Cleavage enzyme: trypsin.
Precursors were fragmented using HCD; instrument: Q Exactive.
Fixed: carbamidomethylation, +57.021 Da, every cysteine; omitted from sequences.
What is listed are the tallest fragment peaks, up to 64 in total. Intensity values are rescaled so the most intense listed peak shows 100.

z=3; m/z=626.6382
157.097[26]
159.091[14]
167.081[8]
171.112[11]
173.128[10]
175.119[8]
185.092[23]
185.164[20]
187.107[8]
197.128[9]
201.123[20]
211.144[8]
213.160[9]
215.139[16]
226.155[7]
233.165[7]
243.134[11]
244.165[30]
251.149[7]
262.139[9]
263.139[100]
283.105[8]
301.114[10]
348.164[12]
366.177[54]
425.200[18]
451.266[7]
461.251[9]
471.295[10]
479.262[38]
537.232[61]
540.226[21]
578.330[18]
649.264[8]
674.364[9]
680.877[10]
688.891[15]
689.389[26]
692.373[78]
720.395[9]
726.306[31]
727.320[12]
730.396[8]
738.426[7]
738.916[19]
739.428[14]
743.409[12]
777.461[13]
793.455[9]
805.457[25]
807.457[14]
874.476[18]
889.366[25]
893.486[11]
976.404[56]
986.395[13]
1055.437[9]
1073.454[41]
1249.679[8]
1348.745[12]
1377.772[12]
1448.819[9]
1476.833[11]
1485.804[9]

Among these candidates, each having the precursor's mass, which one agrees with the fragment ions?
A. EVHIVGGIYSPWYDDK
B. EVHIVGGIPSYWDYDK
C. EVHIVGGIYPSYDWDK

It is B, EVHIVGGIPSYWDYDK. Matched b and y ions by option: 10 for A, 13 for B and 9 for C.

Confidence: firm, 99%
Assignments: 157.10 int. VG | 159.09 imm. W | 167.08 int. PS-H2O | 171.11 int. GI | 185.09 int. PS | 185.16 int. IV-CO | 201.12 a2+ | 211.14 int. IP | 213.16 int. IV | 251.15 int. HI | 262.14 y2+ | 348.16 b3-H2O+ | 366.18 b3+ | 425.20 y3+ | 451.27 a4+ | 461.25 b4-H2O+ | 479.26 b4+ | 537.23 y8++ | 540.23 y4+ | 578.33 b5+ | 649.26 int. PSYWD | 674.36 b7-H2O+ | 692.37 b7+ | 726.31 y5+ | 777.46 a8+ | 805.46 b8+ | 889.37 y6+ | 976.40 y7+ | 1055.44 y8-H2O+ | 1073.45 y8+